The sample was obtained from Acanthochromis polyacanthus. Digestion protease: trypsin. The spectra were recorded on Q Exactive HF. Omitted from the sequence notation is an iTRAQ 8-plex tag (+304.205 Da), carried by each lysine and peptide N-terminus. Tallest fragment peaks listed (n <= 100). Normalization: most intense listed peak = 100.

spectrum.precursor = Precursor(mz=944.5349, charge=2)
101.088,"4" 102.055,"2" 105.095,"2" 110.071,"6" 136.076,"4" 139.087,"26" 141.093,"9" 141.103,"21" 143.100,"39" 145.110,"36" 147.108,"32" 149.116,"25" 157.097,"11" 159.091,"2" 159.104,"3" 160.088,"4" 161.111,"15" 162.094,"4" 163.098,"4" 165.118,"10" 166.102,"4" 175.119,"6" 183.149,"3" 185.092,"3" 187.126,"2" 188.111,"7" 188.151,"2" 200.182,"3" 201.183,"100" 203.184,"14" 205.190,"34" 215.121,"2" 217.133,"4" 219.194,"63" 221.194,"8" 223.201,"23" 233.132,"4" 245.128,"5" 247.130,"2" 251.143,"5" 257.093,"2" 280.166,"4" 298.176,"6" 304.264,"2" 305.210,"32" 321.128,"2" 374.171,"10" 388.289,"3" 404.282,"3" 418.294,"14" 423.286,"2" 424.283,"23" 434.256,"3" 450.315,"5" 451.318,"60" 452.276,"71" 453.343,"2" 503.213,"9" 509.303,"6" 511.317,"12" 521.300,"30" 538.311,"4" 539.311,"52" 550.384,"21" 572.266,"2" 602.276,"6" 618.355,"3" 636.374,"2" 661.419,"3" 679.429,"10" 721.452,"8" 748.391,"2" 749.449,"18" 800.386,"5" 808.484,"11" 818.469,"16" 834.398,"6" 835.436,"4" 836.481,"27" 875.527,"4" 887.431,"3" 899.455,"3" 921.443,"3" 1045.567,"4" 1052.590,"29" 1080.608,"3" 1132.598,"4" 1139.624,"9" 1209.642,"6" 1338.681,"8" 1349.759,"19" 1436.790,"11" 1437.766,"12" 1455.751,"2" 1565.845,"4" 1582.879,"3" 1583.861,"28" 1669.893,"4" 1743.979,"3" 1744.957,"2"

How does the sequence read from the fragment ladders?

The precursor ion at m/z 944.5349 carries charge 2+, so its neutral mass is 1887.055 Da.

y series | from C-terminus | start H2O + H+ (19.018):
y1 451.318: +432.300 = K(+304.21)
y2 550.384: +99.066 = V
y3 679.429: +129.045 = E
y? 1052.590: +373.161 = an unassigned stretch
y? 1139.624: +87.034 = S
y? 1349.759: +210.135 = a gap that fits L/I + P (order open)
y? 1436.790: +87.031 = S
From the final y ion to the whole peptide (MH+): 451.27 = F with the terminal +304.21

b ladder from the N-terminus, baseline proton = 1.007:
b1 452.276: +451.269 = F with the terminal +304.21
b2 539.311: +87.035 = S
b4 749.449: +210.138 = a gap that fits L/I + P (order open)
b5 836.481: +87.032 = S
b7 1080.608: +244.127 = a gap that fits F + P, or L/I + M (order open)
b8 1209.642: +129.034 = E
b9 1338.681: +129.039 = E
b10 1437.766: +99.085 = V
Step from the last b ion to MH+ less water: 432.29 = K(+304.21)

What the steps support is FS<gap 210.138>S<gap 244.127>EEVK; they leave the rest open.

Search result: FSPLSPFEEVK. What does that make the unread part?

PL accounts for the 210.138 gap (calc. 210.137).
PF accounts for the 244.127 gap (calc. 244.121).
The whole peptide comes to 1887.060 Da, against 1887.055 measured.

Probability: 99%
Ion assignments: 451.318 -> y1, 550.384 -> y2, 679.429 -> y3, 1052.590 -> y6, 1139.624 -> y7, 1349.759 -> y9, 1436.790 -> y10, 452.276 -> b1, 539.311 -> b2, 749.449 -> b4, 836.481 -> b5, 1080.608 -> b7, 1209.642 -> b8, 1338.681 -> b9, 1437.766 -> b10, 661.419 -> y3-18, 521.300 -> b2-18, 618.355 -> b3-18, 818.469 -> b5-18, 424.283 -> a1, 511.317 -> a2, 721.452 -> a4, 808.484 -> a5, 280.166 -> internal SPL-18, 298.176 -> internal SPL, 374.171 -> internal PFE, 503.213 -> internal PFEE, 102.055 -> immonium E, 305.210 -> intact tag